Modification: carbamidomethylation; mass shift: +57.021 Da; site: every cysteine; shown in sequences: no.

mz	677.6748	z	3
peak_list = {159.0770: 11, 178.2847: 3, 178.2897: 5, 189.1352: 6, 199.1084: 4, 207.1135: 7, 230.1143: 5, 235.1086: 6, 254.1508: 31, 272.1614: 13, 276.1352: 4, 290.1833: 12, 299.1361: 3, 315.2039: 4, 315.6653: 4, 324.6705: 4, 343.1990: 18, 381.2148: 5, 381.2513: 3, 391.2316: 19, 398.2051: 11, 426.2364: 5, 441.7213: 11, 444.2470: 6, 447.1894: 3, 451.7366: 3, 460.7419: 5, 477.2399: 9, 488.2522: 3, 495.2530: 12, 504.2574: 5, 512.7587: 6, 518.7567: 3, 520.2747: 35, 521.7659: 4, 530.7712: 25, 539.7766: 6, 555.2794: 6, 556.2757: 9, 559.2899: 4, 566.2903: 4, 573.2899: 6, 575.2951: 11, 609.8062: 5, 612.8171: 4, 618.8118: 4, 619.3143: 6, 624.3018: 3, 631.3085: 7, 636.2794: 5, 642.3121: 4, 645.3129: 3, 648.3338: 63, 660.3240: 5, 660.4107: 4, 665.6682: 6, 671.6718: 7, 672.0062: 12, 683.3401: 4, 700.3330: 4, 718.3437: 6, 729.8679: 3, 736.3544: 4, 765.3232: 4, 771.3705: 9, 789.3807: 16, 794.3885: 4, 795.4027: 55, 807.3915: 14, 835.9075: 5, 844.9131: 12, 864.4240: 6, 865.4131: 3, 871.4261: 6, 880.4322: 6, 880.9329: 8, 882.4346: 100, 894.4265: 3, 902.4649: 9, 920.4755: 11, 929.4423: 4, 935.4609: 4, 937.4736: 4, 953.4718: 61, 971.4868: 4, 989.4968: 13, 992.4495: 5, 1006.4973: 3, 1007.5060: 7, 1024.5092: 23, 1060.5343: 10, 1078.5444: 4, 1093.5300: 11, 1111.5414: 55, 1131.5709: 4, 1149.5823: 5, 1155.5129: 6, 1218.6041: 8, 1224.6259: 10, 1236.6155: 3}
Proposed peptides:
  ASLATESFISAASFQETTR[Methyl] 90%
Modified residues: methylation on R19
Molecular formula: C88H139N23O32
Monoisotopic mass: 2029.9956 Da
Share of listed intensity explained: 81%
Bonds covered: 17 of 18
Source protein: DNA-directed RNA polymerase subunit beta' (rpoC, P0A8T8)
Organism: Escherichia coli
Precursor neutral mass: 2030.003 Da
What each peak is: b2 159.0770 | y1 189.1352 | internal-SF-CO 207.1135 | internal-SAA 230.1143 | internal-SF 235.1086 | b3-H2O 254.1508 | b3 272.1614 | internal-FQ 276.1352 | y2 290.1833 | a4 315.2039 | y5-H2O^2 315.6653 | y5^2 324.6705 | b4 343.1990 | y3 391.2316 | y6^2 398.2051 | b5-H2O 426.2364 | y7^2 441.7213 | b5 444.2470 | y8^2 477.2399 | y9^2 512.7587 | y4 520.2747 | b6-H2O 555.2794 | y10^2 556.2757 | b6 573.2899 | y11^2 612.8171 | y5-NH3 631.3085 | b7-H2O 642.3121 | y5 648.3338 | b7 660.3240 | precursor-H2O^3 671.6718 | precursor-NH3^3 672.0062 | y13^2 729.8679 | b8-H2O 789.3807 | y14^2 794.3885 | y6 795.4027 | b8 807.3915 | y15-H2O^2 835.9075 | y15^2 844.9131 | y7-H2O 864.4240 | y7-NH3 865.4131 | y16-H2O^2 871.4261 | y16^2 880.4322 | y16^2 13C 880.9329 | y7 882.4346 | b9-H2O 902.4649 | b9 920.4755 | y8-H2O 935.4609 | y8 953.4718 | y18-H2O^2 971.4868 | b10-H2O 989.4968 | y9-H2O 1006.4973 | b10 1007.5060 | y9 1024.5092 | b11-H2O 1060.5343 | b11 1078.5444 | y10-H2O 1093.5300 | y10 1111.5414 | b12-H2O 1131.5709 | b12 1149.5823 | b13-H2O 1218.6041 | y11 1224.6259 | b13 1236.6155

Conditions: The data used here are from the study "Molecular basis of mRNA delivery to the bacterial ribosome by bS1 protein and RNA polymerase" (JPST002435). Origin (species): Escherichia coli. Sample conditions: fraction: peptide SEC fraction 8. The sample was digested using trypsin. Run on Orbitrap Fusion Lumos, fragmented with HCD.